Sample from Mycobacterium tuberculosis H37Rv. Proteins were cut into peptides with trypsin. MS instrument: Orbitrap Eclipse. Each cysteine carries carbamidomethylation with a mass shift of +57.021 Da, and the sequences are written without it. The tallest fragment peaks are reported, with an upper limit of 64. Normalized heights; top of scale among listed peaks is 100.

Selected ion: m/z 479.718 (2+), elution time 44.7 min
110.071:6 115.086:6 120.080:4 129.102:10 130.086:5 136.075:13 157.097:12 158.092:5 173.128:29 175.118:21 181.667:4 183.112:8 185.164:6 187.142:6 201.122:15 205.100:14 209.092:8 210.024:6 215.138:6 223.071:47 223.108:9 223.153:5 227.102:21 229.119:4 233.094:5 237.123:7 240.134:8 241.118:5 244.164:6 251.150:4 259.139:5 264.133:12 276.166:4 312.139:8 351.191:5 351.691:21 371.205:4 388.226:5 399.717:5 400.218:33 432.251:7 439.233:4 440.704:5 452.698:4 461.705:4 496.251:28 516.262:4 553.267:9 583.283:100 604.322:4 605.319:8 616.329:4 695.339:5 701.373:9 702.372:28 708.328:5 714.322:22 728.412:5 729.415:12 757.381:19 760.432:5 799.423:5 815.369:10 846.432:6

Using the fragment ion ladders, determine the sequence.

The uncharged mass of the precursor at m/z 479.718 (2+) is 957.421 Da.

y series read C-terminus first; origin at water plus a proton (19.018):
y1 175.118: +156.100 = R
y2 276.166: +101.048 = T
y3 439.233: +163.067 = Y
y4 496.251: +57.018 = G
y5 583.283: +87.032 = S
y6 714.322: +131.039 = M
y7 815.369: +101.047 = T
Beyond the last y ion, up to the whole peptide (MH+): 143.06 = T with the terminal +42.01

Peptide: (ac)-TTMSGYTR | calculated mass: 957.423 Da.

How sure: 99%
Fragment assignments: 583.283 is y5, 496.251 is y4, 714.322 is y6, 227.102 is b2-18, 175.118 is y1, 136.075 is imm(Y), 815.369 is y7, 158.092 is y1-17, 259.139 is y2-17, 276.166 is y2, 439.233 is y3